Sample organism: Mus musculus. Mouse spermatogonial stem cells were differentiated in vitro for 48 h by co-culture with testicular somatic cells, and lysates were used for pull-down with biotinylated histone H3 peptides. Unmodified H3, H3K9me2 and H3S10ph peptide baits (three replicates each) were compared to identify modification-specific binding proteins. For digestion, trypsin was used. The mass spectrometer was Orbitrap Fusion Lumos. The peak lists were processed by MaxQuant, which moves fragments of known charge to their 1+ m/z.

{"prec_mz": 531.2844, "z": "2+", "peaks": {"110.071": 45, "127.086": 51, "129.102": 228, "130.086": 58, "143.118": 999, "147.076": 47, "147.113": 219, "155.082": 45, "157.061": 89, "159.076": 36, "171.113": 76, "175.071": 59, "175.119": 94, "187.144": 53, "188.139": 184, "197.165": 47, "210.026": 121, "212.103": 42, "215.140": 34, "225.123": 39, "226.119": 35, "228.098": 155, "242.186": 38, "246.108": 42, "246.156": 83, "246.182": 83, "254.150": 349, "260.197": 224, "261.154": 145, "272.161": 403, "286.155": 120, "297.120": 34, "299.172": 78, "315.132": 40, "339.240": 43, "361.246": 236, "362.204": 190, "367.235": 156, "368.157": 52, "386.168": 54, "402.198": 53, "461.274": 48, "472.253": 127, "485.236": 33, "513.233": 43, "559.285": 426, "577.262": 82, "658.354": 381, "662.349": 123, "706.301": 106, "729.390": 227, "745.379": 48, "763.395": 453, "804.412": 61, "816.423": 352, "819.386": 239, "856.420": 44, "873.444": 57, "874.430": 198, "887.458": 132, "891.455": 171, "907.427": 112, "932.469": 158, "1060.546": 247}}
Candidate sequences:
#1 [Carbamidomethyl]-IQTSNVTNK (confidence 90%)
Mods: carbamidomethylation on the N-terminus; Molecular formula: C43H76N14O17; Theoretical neutral mass: 1060.5513 Da; Matched intensity: 35%
Annotated peaks: 129.102 = y1-H2O; 130.086 = y1-NH3; 143.118 = a1; 147.113 = y1; 171.113 = b1; 261.154 = y2; 299.172 = b2; 362.204 = y3; 402.198 = internal TSNV; 461.274 = y4; 662.349 = y6; 745.379 = y7-H2O; 763.395 = y7; 873.444 = y8-H2O; 874.430 = y8-NH3; 891.455 = y8